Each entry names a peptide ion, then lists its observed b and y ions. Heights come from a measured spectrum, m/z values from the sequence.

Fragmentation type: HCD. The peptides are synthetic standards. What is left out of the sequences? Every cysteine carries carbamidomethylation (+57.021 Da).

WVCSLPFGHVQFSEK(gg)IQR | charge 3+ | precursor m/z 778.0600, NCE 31
175.119 ... 40 (y1)
286.155 ... 190 (b2)
303.178 ... 40 (y2)
416.262 ... 30 (y3)
446.186 ... 60 (b3)
533.218 ... 10 (b4)
646.302 ... 10 (b5)
658.399 ... 40 (y4)
693.368 ... 70 (y10++)
721.879 ... 80 (y11++)
787.442 ... 40 (y5)
795.413 ... 50 (y12++)
843.939 ... 999 (y13++)
874.474 ... 110 (y6)
900.481 ... 150 (y14++)
943.997 ... 190 (y15++)
1015.501 ... 120 (b16++)
1021.543 ... 120 (y7)
1024.013 ... 619 (y16++)
1073.547 ... 130 (y17++)
1149.601 ... 190 (y8)
1248.670 ... 110 (y9)
1385.728 ... 30 (y10)
1442.750 ... 30 (y11)
1589.818 ... 10 (y12)
1686.871 ... 30 (y13)

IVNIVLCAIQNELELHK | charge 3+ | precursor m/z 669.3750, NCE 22
213.160 ... 320 (b2)
284.172 ... 10 (y2)
327.203 ... 190 (b3)
397.256 ... 10 (y3)
440.287 ... 110 (b4)
526.298 ... 10 (y4)
539.355 ... 60 (b5)
597.828 ... 10 (y10++)
652.439 ... 20 (b6)
677.843 ... 110 (y11++)
734.385 ... 240 (y12++)
783.919 ... 470 (y13++)
840.461 ... 150 (y14++)
882.468 ... 20 (y7)
883.507 ... 10 (b8)
897.483 ... 999 (y15++)
947.017 ... 100 (y16++)
1010.527 ... 20 (y8)

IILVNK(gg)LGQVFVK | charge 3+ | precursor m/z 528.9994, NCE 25
147.113 ... 60 (y1)
227.175 ... 330 (b2)
246.181 ... 30 (y2)
340.259 ... 60 (b3)
393.250 ... 60 (y3)
398.258 ... 10 (b6++)
439.328 ... 20 (b4)
492.318 ... 40 (y4)
516.814 ... 40 (y8++)
573.835 ... 240 (y9++)
620.377 ... 30 (y5)
623.369 ... 190 (y10++)
677.398 ... 310 (y6)
679.911 ... 999 (y11++)
736.453 ... 190 (y12++)
790.482 ... 100 (y7)
795.509 ... 20 (b6)
1032.620 ... 20 (y8)
1146.663 ... 30 (y9)

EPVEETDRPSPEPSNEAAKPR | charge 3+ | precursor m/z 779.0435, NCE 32
175.119 ... 30 (y1)
227.103 ... 180 (b2)
271.674 ... 40 (y5++)
272.172 ... 200 (y2)
326.171 ... 40 (b3)
336.195 ... 10 (y6++)
393.217 ... 70 (y7++)
400.267 ... 60 (y3)
436.733 ... 50 (y8++)
455.214 ... 30 (b4)
471.304 ... 220 (y4)
485.259 ... 999 (y9++)
542.341 ... 350 (y5)
549.781 ... 10 (y10++)
598.307 ... 130 (y11++)
619.288 ... 10 (b11++)
641.823 ... 10 (y12++)
671.383 ... 160 (y6)
690.349 ... 50 (y13++)
768.400 ... 310 (y14++)
785.426 ... 230 (y7)
825.913 ... 220 (y15++)
872.458 ... 240 (y8)
876.437 ... 739 (y16++)
940.958 ... 729 (y17++)
956.432 ... 10 (b8)
969.511 ... 909 (y9)
1005.480 ... 889 (y18++)
1055.014 ... 420 (y19++)
1098.554 ... 60 (y10)
1103.540 ... 40 (y20++)
1140.517 ... 70 (b10)
1195.607 ... 80 (y11)
1237.570 ... 30 (b11)
1282.639 ... 20 (y12)
1366.612 ... 40 (b12)
1379.691 ... 50 (y13)

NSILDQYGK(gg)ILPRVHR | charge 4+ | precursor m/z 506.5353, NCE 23
175.119 ... 20 (y1)
202.082 ... 160 (b2)
315.166 ... 110 (b3)
332.704 ... 20 (y5++)
378.240 ... 10 (y8+++)
389.246 ... 50 (y6++)
397.247 ... 50 (y9+++)
428.250 ... 20 (b4)
445.788 ... 60 (y7++)
451.602 ... 40 (y10+++)
494.288 ... 100 (y11+++)
532.630 ... 290 (y12+++)
538.298 ... 10 (b13+++)
566.857 ... 20 (y8++)
570.325 ... 999 (y13+++)
571.321 ... 90 (b14+++)
595.367 ... 200 (y9++)
608.020 ... 539 (y14+++)
637.030 ... 170 (y15+++)
671.336 ... 20 (b6)
676.899 ... 170 (y10++)
740.928 ... 80 (y11++)
798.442 ... 210 (y12++)
854.984 ... 50 (y13++)

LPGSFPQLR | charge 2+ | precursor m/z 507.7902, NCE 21
175.119 ... 10 (y1)
211.144 ... 80 (b2)
355.198 ... 30 (b4)
451.248 ... 999 (y8++)
502.266 ... 60 (b5)
513.314 ... 150 (y4)
660.383 ... 50 (y5)
747.415 ... 30 (y6)
804.436 ... 220 (y7)
901.489 ... 50 (y8)

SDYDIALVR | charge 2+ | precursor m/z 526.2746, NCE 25
175.119 ... 110 (y1)
203.066 ... 490 (b2)
274.187 ... 130 (y2)
286.200 ... 20 (y5++)
366.130 ... 120 (b3)
387.271 ... 240 (y3)
425.245 ... 250 (y7++)
458.309 ... 999 (y4)
481.157 ... 390 (b4)
571.393 ... 579 (y5)
594.241 ... 130 (b5)
665.278 ... 60 (b6)
686.420 ... 789 (y6)
778.362 ... 30 (b7)
849.483 ... 729 (y7)
964.510 ... 50 (y8)

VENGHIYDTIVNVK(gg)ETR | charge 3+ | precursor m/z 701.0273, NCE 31
175.119 ... 110 (y1)
229.118 ... 90 (b2)
276.167 ... 160 (y2)
324.177 ... 20 (y4++)
373.711 ... 90 (y5++)
405.209 ... 170 (y3)
430.733 ... 80 (y6++)
464.712 ... 80 (b8++)
480.267 ... 110 (y7++)
515.235 ... 140 (b9++)
537.242 ... 90 (b5)
571.777 ... 20 (b10++)
647.347 ... 549 (y4)
650.326 ... 180 (b6)
746.416 ... 290 (y5)
813.389 ... 80 (b7)
860.458 ... 999 (y6)
928.416 ... 140 (b8)
936.982 ... 30 (y15++)
959.527 ... 549 (y7)
1029.464 ... 470 (b9)
1072.611 ... 40 (y8)
1142.548 ... 270 (b10)
1241.616 ... 90 (b11)

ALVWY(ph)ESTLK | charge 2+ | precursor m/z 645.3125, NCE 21
147.113 ... 20 (y1)
185.128 ... 310 (b2)
260.197 ... 10 (y2)
284.197 ... 270 (b3)
361.245 ... 10 (y3)
448.277 ... 20 (y4)
470.276 ... 60 (b4)
503.718 ... 190 (y7++)
553.252 ... 999 (y8++)
577.319 ... 50 (y5)
609.794 ... 50 (y9++)
713.306 ... 20 (b5)
820.349 ... 210 (y6)
842.348 ... 10 (b6)
1006.428 ... 639 (y7)
1105.497 ... 210 (y8)

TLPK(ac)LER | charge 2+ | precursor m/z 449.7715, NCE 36
175.119 ... 280 (y1)
215.139 ... 90 (b2)
294.179 ... 20 (y4++)
304.162 ... 50 (y2)
342.706 ... 460 (y5++)
417.246 ... 230 (y3)
587.351 ... 360 (y4)
684.404 ... 999 (y5)

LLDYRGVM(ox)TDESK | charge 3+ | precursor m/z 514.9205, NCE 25
227.175 ... 90 (b2)
234.145 ... 30 (y2)
579.262 ... 10 (y5)
601.280 ... 140 (y10++)
658.793 ... 999 (y11++)
715.335 ... 310 (y12++)

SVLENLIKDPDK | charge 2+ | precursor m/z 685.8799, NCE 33
147.113 ... 180 (y1)
187.108 ... 450 (b2)
262.140 ... 140 (y2)
300.192 ... 170 (b3)
359.193 ... 999 (y3)
429.234 ... 60 (b4)
471.766 ... 50 (y8++)
474.219 ... 160 (y4)
536.288 ... 30 (y9++)
543.277 ... 60 (b5)
592.830 ... 160 (y10++)
602.314 ... 260 (y5)
656.361 ... 100 (b6)
715.398 ... 220 (y6)
828.483 ... 120 (y7)
942.525 ... 290 (y8)
1012.567 ... 300 (b9)
1071.568 ... 240 (y9)
1184.652 ... 200 (y10)
1224.647 ... 20 (b11)

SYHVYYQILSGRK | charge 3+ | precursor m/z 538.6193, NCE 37
147.113 ... 20 (y1)
224.137 ... 40 (y4++)
280.679 ... 80 (y5++)
325.650 ... 20 (b5++)
360.235 ... 110 (y3)
388.162 ... 480 (b3)
407.182 ... 40 (b6++)
447.267 ... 839 (y4)
471.211 ... 20 (b7++)
487.230 ... 450 (b4)
560.352 ... 999 (y5)
650.293 ... 460 (b5)
673.436 ... 410 (y6)
801.494 ... 80 (y7)
813.357 ... 250 (b6)
941.415 ... 180 (b7)
964.557 ... 30 (y8)
1054.499 ... 30 (b8)
1127.621 ... 50 (y9)

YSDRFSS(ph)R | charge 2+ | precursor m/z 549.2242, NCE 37
175.119 ... 919 (y1)
251.103 ... 709 (b2)
366.130 ... 130 (b3)
522.231 ... 999 (b4)
669.299 ... 709 (b5)
756.331 ... 220 (b6)